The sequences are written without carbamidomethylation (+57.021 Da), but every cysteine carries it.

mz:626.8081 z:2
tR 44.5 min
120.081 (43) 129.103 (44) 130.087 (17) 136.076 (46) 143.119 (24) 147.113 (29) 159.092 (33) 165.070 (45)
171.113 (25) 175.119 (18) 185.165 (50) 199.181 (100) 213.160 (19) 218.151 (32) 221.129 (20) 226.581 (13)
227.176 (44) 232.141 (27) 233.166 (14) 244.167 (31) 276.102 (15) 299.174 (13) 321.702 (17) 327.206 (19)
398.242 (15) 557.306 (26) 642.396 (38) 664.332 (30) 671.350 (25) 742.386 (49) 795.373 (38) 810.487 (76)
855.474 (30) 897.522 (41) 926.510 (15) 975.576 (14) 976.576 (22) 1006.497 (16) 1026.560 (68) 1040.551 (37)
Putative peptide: VATWMGFSEPK (confidence 99%)
Mods: none
Cleavages seen: 5 of 10
Annotated peaks: 120.081 (F immonium), 129.103 (y1-18), 130.087 (y1-17), 143.119 (a2), 147.113 (y1), 159.092 (W immonium), 171.113 (b2), 244.167 (y2), 664.332 (y6), 795.373 (y7)
Apparently also in the isolation window: LIESPAPGIISR (2+), giving 175.119 (y1), 227.176 (b2), 642.396 (y6), 810.487 (y8), 897.522 (y9), 1026.560 (y10)

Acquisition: Source species: Arabidopsis thaliana. Conditions of this sample: strain: Col-0; genotype: wild type; treatment: 15N metabolic labelling. The protease used was trypsin. Which instrument and fragmentation? Orbitrap Exploris 240 and HCD.